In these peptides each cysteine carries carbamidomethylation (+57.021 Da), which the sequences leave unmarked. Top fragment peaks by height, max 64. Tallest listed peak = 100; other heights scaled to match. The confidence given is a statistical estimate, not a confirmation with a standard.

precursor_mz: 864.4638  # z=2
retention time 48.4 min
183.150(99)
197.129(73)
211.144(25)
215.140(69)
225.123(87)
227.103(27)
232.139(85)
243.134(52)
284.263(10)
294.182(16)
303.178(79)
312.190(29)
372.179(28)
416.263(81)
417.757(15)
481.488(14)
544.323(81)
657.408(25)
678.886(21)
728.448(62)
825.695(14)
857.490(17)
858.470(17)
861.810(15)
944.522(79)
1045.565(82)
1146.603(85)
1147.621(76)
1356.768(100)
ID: ELEPITTSQ(deam)ALQIAGR (very strong)
Elemental formula: C74H126N20O27
Precursor mass error: +1.7 ppm
Intensity explained: 81%
Cleavages seen: 12 of 15
Protein: ATP-dependent RNA helicase SUPV3L1, mitochondrial (SUPV3L1, Q8IYB8)
Residues: 455-470
Marked peaks: 232.139 = y2, 303.178 = y3, 416.263 = y4, 544.323 = y5, 657.408 = y6, 728.448 = y7, 857.490 = y8, 944.522 = y9, 1045.565 = y10, 1146.603 = y11, 1356.768 = y13, 678.886 = y13++, 243.134 = b2, 372.179 = b3, 225.123 = b2-H2O, 215.140 = a2, 183.150 = internal PI-CO, 211.144 = internal PI, 227.103 = internal EP

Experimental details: Sample from Homo sapiens. Digestion enzyme: trypsin. The data were collected using HCD fragmentation.